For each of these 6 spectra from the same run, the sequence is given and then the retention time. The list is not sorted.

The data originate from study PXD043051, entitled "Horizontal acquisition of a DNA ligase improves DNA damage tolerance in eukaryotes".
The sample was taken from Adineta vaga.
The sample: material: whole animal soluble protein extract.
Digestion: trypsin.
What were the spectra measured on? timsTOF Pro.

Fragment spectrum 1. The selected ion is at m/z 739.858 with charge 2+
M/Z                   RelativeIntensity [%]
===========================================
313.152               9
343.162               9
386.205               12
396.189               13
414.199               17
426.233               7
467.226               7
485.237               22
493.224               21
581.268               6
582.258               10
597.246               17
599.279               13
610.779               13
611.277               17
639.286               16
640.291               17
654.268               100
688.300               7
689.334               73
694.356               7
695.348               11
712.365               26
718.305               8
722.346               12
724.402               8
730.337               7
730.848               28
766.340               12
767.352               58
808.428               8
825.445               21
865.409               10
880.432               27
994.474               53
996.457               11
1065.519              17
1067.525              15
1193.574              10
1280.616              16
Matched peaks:
| m/z | ion |
|---|---|
| 597.246 | y(4) |
| 654.268 | y(5) +G |
| 767.352 | y(6) +I |
| 880.432 | y(7) +L |
| 994.474 | y(8) +N |
| 1065.519 | y(9) +A |
| 1193.574 | y(11) +GA |
| 1280.616 | y(12) +S |
| 689.334 | y(13) 2+ +P |
| 343.162 | b(4) |
| 414.199 | b(5) +A |
| 485.237 | b(6) +A |
| 599.279 | b(7) +N |
| 712.365 | b(8) +L |
| 825.445 | b(9) +I |
| 396.189 | b(5)-H2O |
| 467.226 | b(6)-H2O |
| 581.268 | b(7)-H2O |
| 582.258 | b(7)-NH3 |
| 694.356 | b(8)-H2O |
| 808.428 | b(9)-NH3 |
| 386.205 | a(5) |
| 730.848 | p-H2O 2+ |
| 313.152 | int PSGA |
Best candidate: TPSGAANLIGC(cam)FDR, 0.99
Recorded at 54.3 min

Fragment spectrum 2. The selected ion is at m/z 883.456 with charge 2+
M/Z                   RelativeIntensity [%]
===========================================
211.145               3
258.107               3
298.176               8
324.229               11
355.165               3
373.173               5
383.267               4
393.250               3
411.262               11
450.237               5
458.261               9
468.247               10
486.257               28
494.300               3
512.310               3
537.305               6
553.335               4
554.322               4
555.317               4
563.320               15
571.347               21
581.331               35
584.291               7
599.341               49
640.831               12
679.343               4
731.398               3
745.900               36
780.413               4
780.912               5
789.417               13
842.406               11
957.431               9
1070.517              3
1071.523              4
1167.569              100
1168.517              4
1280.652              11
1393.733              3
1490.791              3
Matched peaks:
| m/z | ion |
|---|---|
| 679.343 | y(5) |
| 842.406 | y(6) +Y |
| 957.431 | y(7) +D |
| 1070.517 | y(8) +L |
| 1167.569 | y(9) +P |
| 584.291 | y(9) 2+ |
| 1280.652 | y(10) +L |
| 640.831 | y(10) 2+ |
| 1393.733 | y(11) +L |
| 1490.791 | y(12) +P |
| 745.900 | y(12) 2+ |
| 789.417 | y(13) 2+ +S |
| 373.173 | b(4) |
| 486.257 | b(5) +L |
| 599.341 | b(6) +L |
| 780.413 | y(13)-H2O 2+ |
| 258.107 | b(3)-H2O |
| 355.165 | b(4)-H2O |
| 468.247 | b(5)-H2O |
| 581.331 | b(6)-H2O |
| 458.261 | a(5) |
| 571.347 | a(6) |
| 211.145 | int PL |
| 298.176 | int SPL |
| 324.229 | int PLL |
| 411.262 | int SPLL |
| 780.912 | y(13)-H2O 2+ iso1 |
| 1071.523 | y(8) iso1 |
Best candidate: STSPLLPLDYEEFVR, 0.99
Recorded at 84.5 min

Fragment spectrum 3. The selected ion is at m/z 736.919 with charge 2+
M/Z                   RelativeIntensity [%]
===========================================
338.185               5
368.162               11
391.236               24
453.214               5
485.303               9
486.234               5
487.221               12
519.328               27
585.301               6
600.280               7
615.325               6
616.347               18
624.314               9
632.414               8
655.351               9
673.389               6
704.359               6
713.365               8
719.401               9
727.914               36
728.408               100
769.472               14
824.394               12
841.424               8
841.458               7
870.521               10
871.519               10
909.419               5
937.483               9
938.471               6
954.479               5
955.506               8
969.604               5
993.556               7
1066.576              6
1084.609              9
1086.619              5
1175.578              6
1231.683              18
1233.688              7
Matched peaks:
| m/z | ion |
|---|---|
| 391.236 | y(3) +PFK |
| 519.328 | y(4) +K |
| 632.414 | y(5) +I |
| 769.472 | y(6) +H |
| 870.521 | y(7) +T |
| 969.604 | y(8) +V |
| 485.303 | y(8) 2+ |
| 1084.609 | y(9) +D |
| 1231.683 | y(10) +F |
| 616.347 | y(10) 2+ |
| 704.359 | b(6) |
| 841.424 | b(7) +H |
| 486.234 | b(4)-H2O |
| 487.221 | b(4)-NH3 |
| 585.301 | b(5)-H2O |
| 824.394 | b(7)-NH3 |
| 937.483 | b(8)-NH3 |
| 655.351 | b(11)-NH3 2+ |
| 727.914 | p-H2O 2+ |
| 728.408 | p-NH3 2+ |
| 338.185 | int VTH |
| 871.519 | y(7) iso1 |
Best candidate: QIFDVTHIKPFK, 0.99
Recorded at 53.6 min

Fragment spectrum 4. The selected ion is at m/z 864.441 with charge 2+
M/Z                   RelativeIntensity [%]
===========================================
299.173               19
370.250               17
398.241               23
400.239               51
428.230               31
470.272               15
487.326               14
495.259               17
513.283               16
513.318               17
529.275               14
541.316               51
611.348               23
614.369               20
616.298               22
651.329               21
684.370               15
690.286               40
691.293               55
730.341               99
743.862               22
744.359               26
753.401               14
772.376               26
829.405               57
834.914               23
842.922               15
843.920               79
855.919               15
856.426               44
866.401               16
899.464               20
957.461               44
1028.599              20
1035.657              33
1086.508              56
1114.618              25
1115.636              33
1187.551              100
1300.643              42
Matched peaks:
| m/z | ion |
|---|---|
| 616.298 | y(5) |
| 730.341 | y(6) +N |
| 829.405 | y(7) +V |
| 957.461 | y(8) +Q |
| 1086.508 | y(9) +E |
| 1187.551 | y(10) +T |
| 1300.643 | y(11) +L |
| 743.862 | y(12) 2+ +W |
| 772.376 | y(13) 2+ +G |
| 428.230 | b(4) |
| 541.316 | b(5) +L |
| 899.464 | b(8) +TEQ |
| 753.401 | b(7)-H2O |
| 513.318 | a(5) |
| 855.919 | p-NH3 2+ |
| 744.359 | y(12) 2+ iso1 |
Best candidate: ALGWLTEQVNNEEPK, 0.99
Recorded at 58.7 min

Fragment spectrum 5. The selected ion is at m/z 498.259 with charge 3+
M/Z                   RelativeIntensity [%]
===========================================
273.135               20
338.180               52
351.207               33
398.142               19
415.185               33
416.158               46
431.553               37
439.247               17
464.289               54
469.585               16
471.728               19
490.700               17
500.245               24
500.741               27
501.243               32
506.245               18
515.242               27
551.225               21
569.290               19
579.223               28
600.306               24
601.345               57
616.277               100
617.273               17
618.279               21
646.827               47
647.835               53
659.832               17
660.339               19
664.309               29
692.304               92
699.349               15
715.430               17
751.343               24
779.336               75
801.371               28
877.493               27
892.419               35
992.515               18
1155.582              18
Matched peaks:
| m/z | ion |
|---|---|
| 351.207 | y(3) +GFK |
| 464.289 | y(4) +L |
| 601.345 | y(5) +H |
| 877.493 | y(7) +YL |
| 439.247 | y(7) 2+ |
| 992.515 | y(8) +D |
| 1155.582 | y(9) +Y |
| 646.827 | y(10) 2+ +H |
| 431.553 | y(10) 3+ |
| 338.180 | b(3) +SLH |
| 501.243 | b(4) +Y |
| 616.277 | b(5) +D |
| 779.336 | b(6) +Y |
| 892.419 | b(7) +L |
| 515.242 | b(8) 2+ +H |
| 600.306 | b(10) 2+ +LG |
| 569.290 | y(9)-H2O 2+ |
| 506.245 | b(8)-H2O 2+ |
| 751.343 | a(6) |
| 416.158 | int HYD |
| 579.223 | int HYDY |
Best candidate: SLHYDYLHLGFK, 0.99
Recorded at 52.6 min

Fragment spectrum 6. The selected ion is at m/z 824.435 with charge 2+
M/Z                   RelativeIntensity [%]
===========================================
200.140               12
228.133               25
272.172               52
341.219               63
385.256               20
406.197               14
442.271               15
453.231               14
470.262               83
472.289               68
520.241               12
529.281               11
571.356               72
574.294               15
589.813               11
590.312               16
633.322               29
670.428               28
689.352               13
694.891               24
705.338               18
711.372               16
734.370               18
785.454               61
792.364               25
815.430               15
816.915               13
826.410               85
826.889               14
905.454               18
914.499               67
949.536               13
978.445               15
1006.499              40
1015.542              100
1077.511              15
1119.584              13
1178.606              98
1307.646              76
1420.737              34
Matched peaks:
| m/z | ion |
|---|---|
| 272.172 | y(2) +PR |
| 385.256 | y(3) +I |
| 472.289 | y(4) +S |
| 571.356 | y(5) +V |
| 670.428 | y(6) +V |
| 785.454 | y(7) +D |
| 914.499 | y(8) +E |
| 1015.542 | y(9) +T |
| 1178.606 | y(10) +Y |
| 589.813 | y(10) 2+ |
| 1307.646 | y(11) +E |
| 1420.737 | y(12) +L |
| 228.133 | b(2) +NI |
| 341.219 | b(3) +L |
| 470.262 | b(4) +E |
| 633.322 | b(5) +Y |
| 734.370 | b(6) +T |
| 978.445 | b(8) +ED |
| 1077.511 | b(9) +V |
| 453.231 | b(4)-NH3 |
| 200.140 | a(2) |
| 815.430 | p-H2O 2+ |
| 406.197 | int LEY |
| 590.312 | y(10) 2+ iso1 |
Best candidate: NILEYTEDVVSIPR, 0.99
Recorded at 77.9 min